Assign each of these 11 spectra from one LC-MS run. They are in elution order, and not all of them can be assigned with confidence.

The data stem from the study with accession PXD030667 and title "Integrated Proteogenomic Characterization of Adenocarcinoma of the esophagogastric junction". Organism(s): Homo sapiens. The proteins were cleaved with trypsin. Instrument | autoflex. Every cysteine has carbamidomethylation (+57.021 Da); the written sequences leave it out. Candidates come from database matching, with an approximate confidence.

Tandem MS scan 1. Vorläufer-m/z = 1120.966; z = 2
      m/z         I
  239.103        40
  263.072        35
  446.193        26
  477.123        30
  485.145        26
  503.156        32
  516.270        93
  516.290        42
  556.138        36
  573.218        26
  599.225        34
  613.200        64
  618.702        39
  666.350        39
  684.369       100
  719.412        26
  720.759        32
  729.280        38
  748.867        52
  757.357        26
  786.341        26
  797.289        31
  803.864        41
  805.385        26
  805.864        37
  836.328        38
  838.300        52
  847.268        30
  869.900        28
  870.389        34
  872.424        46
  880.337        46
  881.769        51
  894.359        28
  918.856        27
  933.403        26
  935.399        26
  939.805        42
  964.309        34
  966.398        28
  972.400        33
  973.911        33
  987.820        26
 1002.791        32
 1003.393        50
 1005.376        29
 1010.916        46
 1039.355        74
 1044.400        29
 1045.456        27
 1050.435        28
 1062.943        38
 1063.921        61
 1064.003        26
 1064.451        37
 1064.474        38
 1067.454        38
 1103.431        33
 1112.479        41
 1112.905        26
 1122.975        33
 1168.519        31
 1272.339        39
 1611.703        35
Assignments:
516.270 → y5+
684.369 → y7+ +PA
805.864 → y16++
869.900 → y17++ +Q
503.156 → b4+
1003.393 → b9+
666.350 → y7-H2O+
485.145 → b4-H2O+
613.200 → b5-H2O+
797.289 → b7-H2O+
Candidates:
  EEEDQPSTSATQSS(ph)PAPGQSK, 55%
  EEEDQPSTSATQS(ph)SPAPGQSK, 15%
  EEEDQPSTSAT(ph)QSSPAPGQSK, 5%
  EEEDQPSTS(ph)ATQSSPAPGQSK, 5%
These differ only in where the modification sits.

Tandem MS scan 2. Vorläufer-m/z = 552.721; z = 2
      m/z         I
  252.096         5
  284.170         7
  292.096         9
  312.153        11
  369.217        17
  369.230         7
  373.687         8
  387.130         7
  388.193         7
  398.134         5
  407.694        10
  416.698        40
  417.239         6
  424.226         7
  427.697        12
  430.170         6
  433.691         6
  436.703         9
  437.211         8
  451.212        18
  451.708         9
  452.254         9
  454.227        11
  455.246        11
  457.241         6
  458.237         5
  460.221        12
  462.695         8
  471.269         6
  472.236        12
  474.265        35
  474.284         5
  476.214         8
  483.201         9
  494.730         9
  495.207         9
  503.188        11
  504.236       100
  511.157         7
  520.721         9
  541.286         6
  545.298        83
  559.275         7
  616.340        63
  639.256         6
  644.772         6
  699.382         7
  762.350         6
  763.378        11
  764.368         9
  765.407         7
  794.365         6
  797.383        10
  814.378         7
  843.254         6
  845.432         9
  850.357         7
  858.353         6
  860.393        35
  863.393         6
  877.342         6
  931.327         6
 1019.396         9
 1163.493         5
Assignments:
417.239 → y3+ +LER
474.265 → y4+ +G
545.298 → y5+ +A
616.340 → y6+ +A
763.378 → y7+ +M(ox)
457.241 → y4-NH3+
416.698 → y8-H3PO4++
460.221 → y9-H3PO4++
520.721 → precursor-CH4SO++
Candidates:
  SSS(ph)M(ox)AAGLER, 70%
  SS(ph)SM(ox)AAGLER, 20%
  S(ph)SSM(ox)AAGLER, 10%
These differ only in where the modification sits.

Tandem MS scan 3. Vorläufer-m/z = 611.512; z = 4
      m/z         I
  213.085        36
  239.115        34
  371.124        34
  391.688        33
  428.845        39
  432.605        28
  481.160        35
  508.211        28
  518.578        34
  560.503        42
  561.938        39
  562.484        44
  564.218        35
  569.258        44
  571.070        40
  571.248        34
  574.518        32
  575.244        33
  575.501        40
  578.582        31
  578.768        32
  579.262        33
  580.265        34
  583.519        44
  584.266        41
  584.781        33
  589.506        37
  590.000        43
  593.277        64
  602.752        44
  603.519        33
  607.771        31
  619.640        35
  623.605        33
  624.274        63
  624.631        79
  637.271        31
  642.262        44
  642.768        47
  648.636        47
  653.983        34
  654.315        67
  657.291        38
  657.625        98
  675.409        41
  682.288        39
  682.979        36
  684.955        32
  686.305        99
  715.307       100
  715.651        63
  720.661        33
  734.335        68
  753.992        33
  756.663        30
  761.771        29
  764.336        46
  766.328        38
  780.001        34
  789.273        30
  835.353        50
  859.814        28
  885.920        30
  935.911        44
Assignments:
642.262 → y12++
623.605 → y17+++
657.291 → y18+++ +T
686.305 → y19+++ +S
715.307 → y20+++ +S
575.244 → b7+
593.277 → y12-H3PO4++
885.920 → y17-H3PO4++
642.768 → y12++ isotope
Candidates:
  AGGNSSTSIFTHPSS(ph)SGGHQGPHR, 25%
  AGGNSSTSIFTHPSSS(ph)GGHQGPHR, 20%
  AGGNSSTSIFTHPS(ph)SSGGHQGPHR, 15%
These differ only in where the modification sits.

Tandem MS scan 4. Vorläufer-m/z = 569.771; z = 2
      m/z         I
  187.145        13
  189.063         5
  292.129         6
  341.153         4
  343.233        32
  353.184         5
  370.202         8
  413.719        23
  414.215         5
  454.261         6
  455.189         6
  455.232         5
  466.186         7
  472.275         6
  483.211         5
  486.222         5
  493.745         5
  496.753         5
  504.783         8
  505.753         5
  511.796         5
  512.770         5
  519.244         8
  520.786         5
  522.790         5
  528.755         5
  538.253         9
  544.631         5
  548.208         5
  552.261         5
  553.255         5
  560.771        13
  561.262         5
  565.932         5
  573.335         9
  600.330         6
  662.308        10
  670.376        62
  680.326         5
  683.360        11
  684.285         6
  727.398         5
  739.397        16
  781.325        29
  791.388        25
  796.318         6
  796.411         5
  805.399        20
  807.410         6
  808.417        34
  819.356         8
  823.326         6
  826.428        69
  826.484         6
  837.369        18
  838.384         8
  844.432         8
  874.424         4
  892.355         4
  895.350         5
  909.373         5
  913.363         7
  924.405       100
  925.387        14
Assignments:
343.233 → y3+ +PVK
472.275 → y4+ +E
573.335 → y5+ +T
670.376 → y6+ +P
837.369 → y7+ +S(ph)
924.405 → y8+ +S
519.244 → y9++ +L
796.318 → b7+
454.261 → y4-H2O+
739.397 → y7-H3PO4+
819.356 → y7-H2O+
370.202 → y7-H3PO4++
826.428 → y8-H3PO4+
413.719 → y8-H3PO4++
548.208 → b5-H2O+
187.145 → a2+
520.786 → precursor-H3PO4++
560.771 → precursor-H2O++
561.262 → precursor-NH3++
Candidates:
  TLSS(ph)PTEPVK, 99%
Elemental formula: C46H80N11O20P
Bonds covered: 7 of 9
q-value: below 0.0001
Order not shown by the fragments: P8-K10

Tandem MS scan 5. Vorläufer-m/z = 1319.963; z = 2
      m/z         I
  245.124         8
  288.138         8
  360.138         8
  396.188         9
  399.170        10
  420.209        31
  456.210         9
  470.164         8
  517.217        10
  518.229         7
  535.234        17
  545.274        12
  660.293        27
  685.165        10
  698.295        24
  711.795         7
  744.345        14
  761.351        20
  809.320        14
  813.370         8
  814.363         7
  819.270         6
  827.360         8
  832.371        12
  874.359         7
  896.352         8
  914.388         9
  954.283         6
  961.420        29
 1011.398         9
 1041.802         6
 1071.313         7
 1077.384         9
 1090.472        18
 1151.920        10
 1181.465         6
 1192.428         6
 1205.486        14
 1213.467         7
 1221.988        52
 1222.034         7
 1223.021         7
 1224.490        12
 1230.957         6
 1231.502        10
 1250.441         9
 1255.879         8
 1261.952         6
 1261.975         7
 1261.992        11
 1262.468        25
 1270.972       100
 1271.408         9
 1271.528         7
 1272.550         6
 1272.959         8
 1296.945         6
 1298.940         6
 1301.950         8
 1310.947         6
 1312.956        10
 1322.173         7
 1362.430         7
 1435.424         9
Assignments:
420.209 → y4+
535.234 → y5+ +D
698.295 → y6+ +Y
545.274 → b4+
660.293 → b5+ +D
761.351 → b6+ +T
832.371 → b7+ +A
961.420 → b8+ +E
1090.472 → b9+ +E
1205.486 → b10+ +D
517.217 → y5-H2O+
809.320 → y7-H2O+
896.352 → y8-H3PO4+
1011.398 → y9-H3PO4+
814.363 → b7-H2O+
1270.972 → precursor-H3PO4++
1310.947 → precursor-H2O++
Candidates:
  KETWDTAEEDS(ph)GTDS(ph)EYDESGK, 70%
  KETWDTAEEDSGT(ph)DS(ph)EYDESGK, 25%
These differ only in where the modification sits.

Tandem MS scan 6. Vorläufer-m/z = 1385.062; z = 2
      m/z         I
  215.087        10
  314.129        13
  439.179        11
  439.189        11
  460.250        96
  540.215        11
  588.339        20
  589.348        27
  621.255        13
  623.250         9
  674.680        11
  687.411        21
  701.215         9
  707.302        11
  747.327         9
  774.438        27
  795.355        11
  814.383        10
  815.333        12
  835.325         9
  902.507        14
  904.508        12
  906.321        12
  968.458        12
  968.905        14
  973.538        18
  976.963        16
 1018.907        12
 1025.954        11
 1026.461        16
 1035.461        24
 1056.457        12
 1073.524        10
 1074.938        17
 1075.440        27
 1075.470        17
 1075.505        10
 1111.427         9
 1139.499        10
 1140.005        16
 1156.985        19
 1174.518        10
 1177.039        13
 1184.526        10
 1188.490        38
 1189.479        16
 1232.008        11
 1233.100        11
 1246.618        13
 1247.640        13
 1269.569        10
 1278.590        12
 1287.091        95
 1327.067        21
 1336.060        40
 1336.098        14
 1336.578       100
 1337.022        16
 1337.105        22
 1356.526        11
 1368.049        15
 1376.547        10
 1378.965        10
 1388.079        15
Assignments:
460.250 → y4+
588.339 → y5+ +K
687.411 → y6+ +V
774.438 → y7+ +S
902.507 → y8+ +Q
973.538 → y9+ +A
1246.618 → y12+ +GSE
968.905 → y17++
1074.938 → y19++ +PD
621.255 → b6+
1189.479 → b11+
1356.526 → b12+ +S(ph)
1025.954 → y19-H3PO4++
815.333 → b8-H2O+
1056.457 → b10-H2O+
1336.098 → precursor-H3PO4++
1376.547 → precursor-NH3++
439.179 → int. PEPD
1026.461 → y19-H3PO4++ isotope
1075.440 → y19++ isotope
Candidates:
  GYSSPEPDIQDS(ph)S(ph)GSEAQSVKPSTR, 55%
  GYSSPEPDIQDS(ph)SGS(ph)EAQSVKPSTR, 20%
  GYSSPEPDIQDSS(ph)GS(ph)EAQSVKPSTR, 15%
These differ only in where the modification sits.

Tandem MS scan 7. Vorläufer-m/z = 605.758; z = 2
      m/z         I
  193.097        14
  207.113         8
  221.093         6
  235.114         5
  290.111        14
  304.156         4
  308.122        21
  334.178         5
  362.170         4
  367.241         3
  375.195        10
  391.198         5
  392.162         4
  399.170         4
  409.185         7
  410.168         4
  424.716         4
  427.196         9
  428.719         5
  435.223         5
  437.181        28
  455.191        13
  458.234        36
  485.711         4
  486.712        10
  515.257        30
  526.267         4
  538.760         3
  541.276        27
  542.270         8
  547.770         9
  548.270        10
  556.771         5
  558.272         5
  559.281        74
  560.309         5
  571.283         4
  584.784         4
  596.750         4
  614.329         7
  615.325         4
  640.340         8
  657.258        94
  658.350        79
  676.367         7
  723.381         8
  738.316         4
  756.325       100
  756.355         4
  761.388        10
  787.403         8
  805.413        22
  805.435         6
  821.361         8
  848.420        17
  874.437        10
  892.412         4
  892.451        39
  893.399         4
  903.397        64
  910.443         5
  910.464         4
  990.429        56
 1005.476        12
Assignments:
304.156 → y2+ +ER
375.195 → y3+ +A
657.258 → y5+ +TT(ph)
756.325 → y6+ +V
903.397 → y7+ +F
990.429 → y8+ +S
221.093 → b2+ +GY
308.122 → b3+ +S
455.191 → b4+ +F
458.234 → y4-H3PO4+
559.281 → y5-H3PO4+
658.350 → y6-H3PO4+
738.316 → y6-H2O+
805.413 → y7-H3PO4+
892.451 → y8-H3PO4+
486.712 → y8-H2O++
290.111 → b3-H2O+
437.181 → b4-H2O+
193.097 → a2+
427.196 → a4+
556.771 → precursor-H3PO4++
596.750 → precursor-H2O++
334.178 → int. SFV
435.223 → int. SFVT
Candidates:
  GYSFVTT(ph)AER, 98%
Elemental formula: C50H76N13O20P
Bonds covered: 6 of 9
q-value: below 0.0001
Order not shown by the fragments: G1-Y2, T6-T7, E9-R10

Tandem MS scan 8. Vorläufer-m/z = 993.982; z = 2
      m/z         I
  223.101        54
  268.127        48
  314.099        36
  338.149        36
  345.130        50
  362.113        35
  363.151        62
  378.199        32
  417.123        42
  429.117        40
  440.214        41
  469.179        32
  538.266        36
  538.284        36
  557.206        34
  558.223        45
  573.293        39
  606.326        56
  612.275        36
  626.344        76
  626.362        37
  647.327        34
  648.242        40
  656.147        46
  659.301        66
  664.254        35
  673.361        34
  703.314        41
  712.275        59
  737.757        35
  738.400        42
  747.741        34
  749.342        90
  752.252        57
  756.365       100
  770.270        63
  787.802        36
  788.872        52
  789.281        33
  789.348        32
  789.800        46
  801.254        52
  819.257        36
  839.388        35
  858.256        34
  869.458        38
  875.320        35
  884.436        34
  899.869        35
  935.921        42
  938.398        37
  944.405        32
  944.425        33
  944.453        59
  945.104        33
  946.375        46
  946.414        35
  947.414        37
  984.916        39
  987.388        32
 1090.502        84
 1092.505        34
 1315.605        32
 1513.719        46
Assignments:
1090.502 → y10+
1315.605 → y12+ +PQ
756.365 → y14++ +PV
363.151 → b4+
573.293 → b6+ +LP
1513.719 → b15+
Candidates:
  SSSTLPVPQPSS(ph)APPTPTR, 45%
  SSSTLPVPQPS(ph)SAPPTPTR, 20%
  SSSTLPVPQPSSAPPT(ph)PTR, 15%
  SSSTLPVPQPSSAPPTPT(ph)R, 10%
These differ only in where the modification sits.

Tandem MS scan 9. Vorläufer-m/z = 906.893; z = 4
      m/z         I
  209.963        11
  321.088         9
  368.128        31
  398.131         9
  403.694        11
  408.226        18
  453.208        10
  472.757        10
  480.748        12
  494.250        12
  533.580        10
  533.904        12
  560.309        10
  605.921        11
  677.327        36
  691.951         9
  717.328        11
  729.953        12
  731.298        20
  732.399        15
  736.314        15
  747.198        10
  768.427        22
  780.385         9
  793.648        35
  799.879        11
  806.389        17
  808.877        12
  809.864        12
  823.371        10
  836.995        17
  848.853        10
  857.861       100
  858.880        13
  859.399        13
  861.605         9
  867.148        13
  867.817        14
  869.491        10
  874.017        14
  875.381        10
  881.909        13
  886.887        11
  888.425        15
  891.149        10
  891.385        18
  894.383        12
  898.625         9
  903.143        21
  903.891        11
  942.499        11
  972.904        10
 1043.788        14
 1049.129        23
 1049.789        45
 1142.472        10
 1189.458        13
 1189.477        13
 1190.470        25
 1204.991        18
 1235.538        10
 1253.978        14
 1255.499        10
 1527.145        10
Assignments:
857.861 → y15++
605.921 → y16+++ +T
972.904 → y17++ +E
1189.477 → y21++
1253.978 → y22++ +E
874.017 → y23+++ +L
368.128 → b3+ +M(ox)GY
677.327 → b6+ +LPV
808.877 → y15-H3PO4++
848.853 → y15-H2O++
859.399 → y16-H3PO4++
1204.991 → y22-H3PO4++
888.425 → b8-H2O+
453.208 → int. LSHD
Candidates:
  M(ox)GYLPVQTVLEGDNM(ox)ETPASSPQLSHDDTHS(ph)R, 35%
  M(ox)GYLPVQTVLEGDNM(ox)ETPASS(ph)PQLSHDDTHSR, 20%
  M(ox)GYLPVQTVLEGDNM(ox)ETPASSPQLSHDDT(ph)HSR, 15%
  M(ox)GYLPVQTVLEGDNM(ox)ETPASSPQLS(ph)HDDTHSR, 10%
These differ only in where the modification sits.

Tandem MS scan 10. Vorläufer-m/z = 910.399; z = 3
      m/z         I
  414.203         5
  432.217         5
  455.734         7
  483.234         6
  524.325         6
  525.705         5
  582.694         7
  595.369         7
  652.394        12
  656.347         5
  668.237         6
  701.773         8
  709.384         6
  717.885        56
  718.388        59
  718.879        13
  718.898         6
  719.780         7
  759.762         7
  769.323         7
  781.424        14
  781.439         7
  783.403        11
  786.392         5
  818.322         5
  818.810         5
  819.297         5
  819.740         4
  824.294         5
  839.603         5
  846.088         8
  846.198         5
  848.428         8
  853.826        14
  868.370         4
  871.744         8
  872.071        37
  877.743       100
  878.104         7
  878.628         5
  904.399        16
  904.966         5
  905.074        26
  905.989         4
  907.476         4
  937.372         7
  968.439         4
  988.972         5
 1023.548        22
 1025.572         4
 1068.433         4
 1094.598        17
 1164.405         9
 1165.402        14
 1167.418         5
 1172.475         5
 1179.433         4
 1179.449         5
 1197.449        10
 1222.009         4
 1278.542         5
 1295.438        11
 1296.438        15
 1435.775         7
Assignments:
524.325 → y4+
595.369 → y5+ +A
652.394 → y6+ +G
781.424 → y7+ +E
455.734 → y8++ +E
1023.548 → y9+ +L
1094.598 → y10+ +A
717.885 → y14++
783.403 → y15++ +M
414.203 → b3+ +RQE
668.237 → b5+ +S(ph)S
1164.405 → b9+
582.694 → b9++
1295.438 → b10+ +M
818.322 → b14++
853.826 → b15++ +A
709.384 → y14-NH3++
1278.542 → y23-NH3++
483.234 → b4-H3PO4+
824.294 → b7-H3PO4+
937.372 → b8-H3PO4+
1197.449 → b10-H3PO4+
719.780 → b13-H3PO4++
759.762 → b13-H2O++
769.323 → b14-H3PO4++
877.743 → precursor-H3PO4+++
904.399 → precursor-H2O+++
718.388 → y14++ isotope
1296.438 → b10+ isotope
Candidates:
  RQES(ph)SSS(ph)LEMPSGVALEEGAHVLR, 30%
  RQES(ph)SS(ph)SLEMPSGVALEEGAHVLR, 25%
  RQESS(ph)SS(ph)LEMPSGVALEEGAHVLR, 20%
  RQESS(ph)S(ph)SLEMPSGVALEEGAHVLR, 15%
These differ only in where the modification sits.

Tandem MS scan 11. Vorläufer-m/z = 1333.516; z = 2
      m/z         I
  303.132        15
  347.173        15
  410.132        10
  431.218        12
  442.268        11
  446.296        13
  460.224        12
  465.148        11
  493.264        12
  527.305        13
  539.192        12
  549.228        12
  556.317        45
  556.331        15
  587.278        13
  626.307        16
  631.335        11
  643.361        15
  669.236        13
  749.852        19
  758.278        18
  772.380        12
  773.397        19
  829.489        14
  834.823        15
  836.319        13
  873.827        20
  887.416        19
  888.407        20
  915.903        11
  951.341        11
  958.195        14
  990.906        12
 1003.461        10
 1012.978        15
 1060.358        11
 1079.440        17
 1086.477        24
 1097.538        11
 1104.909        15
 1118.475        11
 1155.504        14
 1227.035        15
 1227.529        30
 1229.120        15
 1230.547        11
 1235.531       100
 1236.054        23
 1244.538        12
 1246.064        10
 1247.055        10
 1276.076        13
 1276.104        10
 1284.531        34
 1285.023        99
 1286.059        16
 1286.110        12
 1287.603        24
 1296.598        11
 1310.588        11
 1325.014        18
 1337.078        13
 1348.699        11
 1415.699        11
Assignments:
556.317 → y5+
887.416 → y8+ +DES
587.278 → b5+
1284.531 → precursor-H3PO4++
1285.023 → precursor-H3PO4++ isotope
Candidates:
  (pyro)-QFSIQAEDERES(ph)T(ph)DDESNPLGR, 35%
  (pyro)-QFS(ph)IQAEDERES(ph)TDDESNPLGR, 15%
  (pyro)-QFS(ph)IQAEDEREST(ph)DDESNPLGR, 10%
These differ only in where the modification sits.